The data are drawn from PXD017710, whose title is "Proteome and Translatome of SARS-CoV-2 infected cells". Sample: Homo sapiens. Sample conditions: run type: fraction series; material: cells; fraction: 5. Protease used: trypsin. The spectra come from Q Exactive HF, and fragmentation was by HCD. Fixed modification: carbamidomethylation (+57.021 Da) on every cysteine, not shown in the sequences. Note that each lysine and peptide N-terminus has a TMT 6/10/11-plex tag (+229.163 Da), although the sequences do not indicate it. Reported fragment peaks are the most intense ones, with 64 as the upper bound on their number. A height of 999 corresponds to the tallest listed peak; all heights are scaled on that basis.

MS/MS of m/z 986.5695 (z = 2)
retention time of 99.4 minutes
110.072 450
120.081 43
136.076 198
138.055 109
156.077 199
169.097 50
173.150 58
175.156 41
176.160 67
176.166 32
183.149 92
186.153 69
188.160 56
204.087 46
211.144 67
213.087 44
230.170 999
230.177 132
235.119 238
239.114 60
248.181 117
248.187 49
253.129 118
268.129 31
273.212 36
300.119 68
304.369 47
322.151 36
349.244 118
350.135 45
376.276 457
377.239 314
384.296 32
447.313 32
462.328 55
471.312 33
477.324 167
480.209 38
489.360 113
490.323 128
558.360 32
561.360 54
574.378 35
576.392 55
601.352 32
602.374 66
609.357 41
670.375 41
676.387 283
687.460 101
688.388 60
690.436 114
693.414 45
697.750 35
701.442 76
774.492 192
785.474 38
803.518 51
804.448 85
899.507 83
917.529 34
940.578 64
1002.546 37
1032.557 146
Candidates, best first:
- FIADQLDHLNVTK (0.99)
Formula: C84[13C]8H148N20[15N]2O25; Bond coverage: 12 of 12; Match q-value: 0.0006; Protein: Large ribosomal subunit protein mL63 (MRPL57, Q9BQC6); Protein positions: 87-99
Marked peaks:
376.276  y1 +K
477.324  y2 +T
576.392  y3 +V
690.436  y4 +N
803.518  y5 +L
940.578  y6 +H
377.239  b1 +F
490.323  b2 +I
561.360  b3 +A
676.387  b4 +D
804.448  b5 +Q
917.529  b6 +L
1032.557  b7 +D
349.244  a1
462.328  a2
110.072  imm. H
120.081  imm. F
230.170  cleaved tag